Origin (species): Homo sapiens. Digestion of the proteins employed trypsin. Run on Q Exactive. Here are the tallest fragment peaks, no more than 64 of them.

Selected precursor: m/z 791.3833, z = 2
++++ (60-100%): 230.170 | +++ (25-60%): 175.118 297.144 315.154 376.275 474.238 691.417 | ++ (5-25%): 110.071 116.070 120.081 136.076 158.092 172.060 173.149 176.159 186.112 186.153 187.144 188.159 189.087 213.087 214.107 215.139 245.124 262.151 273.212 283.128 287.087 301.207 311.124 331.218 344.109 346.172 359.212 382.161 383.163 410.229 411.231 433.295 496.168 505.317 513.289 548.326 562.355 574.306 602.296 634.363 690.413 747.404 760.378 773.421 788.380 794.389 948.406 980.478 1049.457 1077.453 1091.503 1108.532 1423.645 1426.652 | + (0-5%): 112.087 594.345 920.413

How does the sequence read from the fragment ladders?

Precursor m/z 791.3833 at 2+ works out to 1580.752 Da neutral mass.

y series, C-terminal end first, starting from the mass of water plus a proton (19.018):
y1 376.275: +357.257 = K(+229.16)
y2 505.317: +129.042 = E
y3 634.363: +129.046 = E
y4 794.389: +160.026 = C(+57.02)
y5 980.478: +186.089 = W
y6 1108.532: +128.054 = Q
What is left from the last y ion to MH+: 473.23 = a gap, perhaps D + E, after taking off the terminal +229.16

b series | from N-terminus | start H+ (1.007):
b1 359.212: +358.205 = E with the terminal +229.16
b2 474.238: +115.026 = tentatively D
b3 602.296: +128.058 = Q
b4 788.380: +186.084 = W
b5 948.406: +160.026 = C(+57.02)
b6 1077.453: +129.047 = E
End of the b ladder to MH+ - H2O: 486.30 = a gap, perhaps E + K(+229.16)

Combined: [TMT6plex]-E[gap 115.026]QWC[Carbamidomethyl]EEK[TMT6plex]. These steps give only the mass of each gap.

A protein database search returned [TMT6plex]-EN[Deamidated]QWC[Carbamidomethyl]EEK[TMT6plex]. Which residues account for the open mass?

N[Deamidated] accounts for the 115.026 gap (calc. 115.027).
Calculated mass 1580.755 Da; observed 1580.752 Da.

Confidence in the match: 99%
Peak annotations:
230.170	whole tag
474.238	b2
376.275	y1
602.296	b3
505.317	y2
760.378	a4
359.212	b1
794.389	y4
331.218	a1
634.363	y3
788.380	b4
980.478	y5
948.406	b5
574.306	a3
1077.453	b6
1108.532	y6
1049.457	a6
1091.503	y6-17
920.413	a5